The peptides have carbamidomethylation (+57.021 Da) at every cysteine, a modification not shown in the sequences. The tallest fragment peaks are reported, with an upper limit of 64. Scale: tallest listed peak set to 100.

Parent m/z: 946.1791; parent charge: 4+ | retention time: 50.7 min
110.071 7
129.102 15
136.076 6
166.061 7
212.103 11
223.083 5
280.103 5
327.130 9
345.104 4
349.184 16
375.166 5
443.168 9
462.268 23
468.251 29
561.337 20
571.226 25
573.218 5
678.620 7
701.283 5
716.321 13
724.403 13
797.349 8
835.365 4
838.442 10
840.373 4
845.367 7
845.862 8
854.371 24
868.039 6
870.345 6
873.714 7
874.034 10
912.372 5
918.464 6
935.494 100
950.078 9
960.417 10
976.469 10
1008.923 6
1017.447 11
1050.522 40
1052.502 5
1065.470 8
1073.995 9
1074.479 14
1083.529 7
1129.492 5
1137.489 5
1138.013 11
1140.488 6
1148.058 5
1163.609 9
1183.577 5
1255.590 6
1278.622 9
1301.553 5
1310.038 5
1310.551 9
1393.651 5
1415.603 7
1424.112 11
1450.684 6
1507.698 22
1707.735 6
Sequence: [Formyl]-HGGYQPSDEHKTDLNPDNLQGGDDLDPNYVLSSR
Certainty: very likely
Elemental formula: C159H237N47O61
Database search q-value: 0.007
Organism: Mus musculus
Observed mass: 3780.687 Da
Fragment assignments:
| m/z | ion |
|---|---|
| 110.071 | H immonium |
| 136.076 | Y immonium |
| 166.061 | b1 |
| 212.103 | int. NP |
| 223.083 | b2 |
| 280.103 | b3 |
| 327.130 | int. NPD |
| 345.104 | int. GGDD |
| 349.184 | y3 |
| 375.166 | int. PNY |
| 443.168 | b4 |
| 462.268 | y4 |
| 468.251 | y8 2+ |
| 561.337 | y5 |
| 571.226 | b5 |
| 678.620 | b18 3+ |
| 716.321 | b19 3+ |
| 724.403 | y6 |
| 797.349 | b14 2+ |
| 835.365 | b23 3+ |
| 838.442 | y7 |
| 845.367 | b15-H2O 2+ |
| 845.862 | b15-NH3 2+ |
| 854.371 | b15 2+ |
| 870.345 | b8 |
| 873.714 | b24 3+ |
| 918.464 | y8-NH3 |
| 935.494 | y8 |
| 960.417 | b17 2+ |
| 1008.923 | b18-NH3 2+ |
| 1017.447 | b18 2+ |
| 1050.522 | y9 |
| 1065.470 | b19-NH3 2+ |
| 1129.492 | b20-NH3 2+ |
| 1138.013 | b20 2+ |
| 1163.609 | y10 |
| 1278.622 | y11 |
| 1301.553 | b24-NH3 2+ |
| 1310.038 | b24 2+ |
| 1310.551 | b24 2+ isotope |
| 1393.651 | y12 |
| 1415.603 | b26-NH3 2+ |
| 1424.112 | b26 2+ |
| 1450.684 | y13 |
| 1507.698 | y14 |
| 1707.735 | b15 |

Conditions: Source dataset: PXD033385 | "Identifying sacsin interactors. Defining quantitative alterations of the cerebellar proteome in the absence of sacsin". Species listed for the study: Homo sapiens and Mus musculus. Experimental condition: strain: C57BL/6; material: cerebellum; genotype: Sacs knockout; extract: whole tissue lysate (8 M urea); method: Orbitrap Exploris 480. Protease for the digest: trypsin. Fragmentation used: HCD.